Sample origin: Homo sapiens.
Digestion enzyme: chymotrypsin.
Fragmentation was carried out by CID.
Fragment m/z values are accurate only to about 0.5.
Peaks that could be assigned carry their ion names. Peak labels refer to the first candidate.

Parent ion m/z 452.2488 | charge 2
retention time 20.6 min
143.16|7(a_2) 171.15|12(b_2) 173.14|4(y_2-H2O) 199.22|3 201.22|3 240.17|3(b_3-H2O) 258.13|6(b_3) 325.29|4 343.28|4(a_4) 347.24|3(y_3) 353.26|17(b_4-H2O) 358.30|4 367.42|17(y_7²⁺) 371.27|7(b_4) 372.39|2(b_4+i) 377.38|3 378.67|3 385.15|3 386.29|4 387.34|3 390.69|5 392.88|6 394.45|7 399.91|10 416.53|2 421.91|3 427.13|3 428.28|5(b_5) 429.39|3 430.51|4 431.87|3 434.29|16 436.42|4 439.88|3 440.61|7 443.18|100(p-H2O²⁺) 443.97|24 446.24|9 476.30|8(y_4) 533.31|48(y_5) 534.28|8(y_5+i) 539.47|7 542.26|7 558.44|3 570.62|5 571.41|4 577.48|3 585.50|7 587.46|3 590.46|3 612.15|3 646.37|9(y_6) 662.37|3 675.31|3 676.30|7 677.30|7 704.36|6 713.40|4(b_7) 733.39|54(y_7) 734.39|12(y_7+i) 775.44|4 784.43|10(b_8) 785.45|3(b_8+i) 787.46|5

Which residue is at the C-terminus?
T (threonine).

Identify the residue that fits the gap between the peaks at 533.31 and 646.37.
Subtraction gives 113.06, which matches the residue mass of leucine or isoleucine (L/I) (113.08).

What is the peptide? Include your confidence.
AVSLGERAT
Confidence: very high, 99%

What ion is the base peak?
The ion p-H2O²⁺ gives the peak at m/z 443.18; it corresponds to the whole peptide after loss of water.

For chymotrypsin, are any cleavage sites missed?
Missed sites: 1, after L4.

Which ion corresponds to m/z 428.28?
The ion b_5 accounts for m/z 428.28: the first 5 residues (AVSLG), charge 1+.